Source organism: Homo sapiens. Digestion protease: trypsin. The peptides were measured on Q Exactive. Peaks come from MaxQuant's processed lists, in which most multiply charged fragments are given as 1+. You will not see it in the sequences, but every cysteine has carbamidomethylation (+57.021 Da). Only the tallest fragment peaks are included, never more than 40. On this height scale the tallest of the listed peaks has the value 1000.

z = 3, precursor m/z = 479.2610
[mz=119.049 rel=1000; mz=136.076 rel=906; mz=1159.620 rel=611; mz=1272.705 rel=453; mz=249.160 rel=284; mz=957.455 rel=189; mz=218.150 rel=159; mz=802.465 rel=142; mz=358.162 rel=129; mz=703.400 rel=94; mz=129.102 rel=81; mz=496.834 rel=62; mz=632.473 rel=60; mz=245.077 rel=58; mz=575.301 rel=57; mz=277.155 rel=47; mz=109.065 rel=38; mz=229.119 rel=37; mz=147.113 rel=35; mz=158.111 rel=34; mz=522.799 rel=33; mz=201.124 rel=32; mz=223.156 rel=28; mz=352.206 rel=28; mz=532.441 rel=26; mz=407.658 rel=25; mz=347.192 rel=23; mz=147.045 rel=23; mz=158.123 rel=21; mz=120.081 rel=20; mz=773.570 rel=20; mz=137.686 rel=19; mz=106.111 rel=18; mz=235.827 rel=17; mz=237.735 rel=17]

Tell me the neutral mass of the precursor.
The expression (m/z − 1.00728) × 3 evaluates to 1434.761 Da.

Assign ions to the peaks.
147.113 -> y1; 218.150 -> y2; 347.192 -> y3; 575.301 -> y5; 703.400 -> y6; 352.206 -> y6(2+); 802.465 -> y7; 522.799 -> y9(2+); 1159.620 -> y10; 1272.705 -> y11; 277.155 -> b2; 129.102 -> y1-H2O; 201.124 -> y2-NH3; 249.160 -> a2; 229.119 -> int(LD); 245.077 -> int(DE); 358.162 -> int(LDE); 136.076 -> immonium Y

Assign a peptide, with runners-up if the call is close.
YLDEIVKEVEAK
Est. probability: 0.99

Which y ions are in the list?
y1, y2, y3, y5, y6, y7, y9, y10 and y11.

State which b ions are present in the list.
b2.

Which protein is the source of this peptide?
Nucleoprotein TPR (TPR, P12270), residues 422 to 433.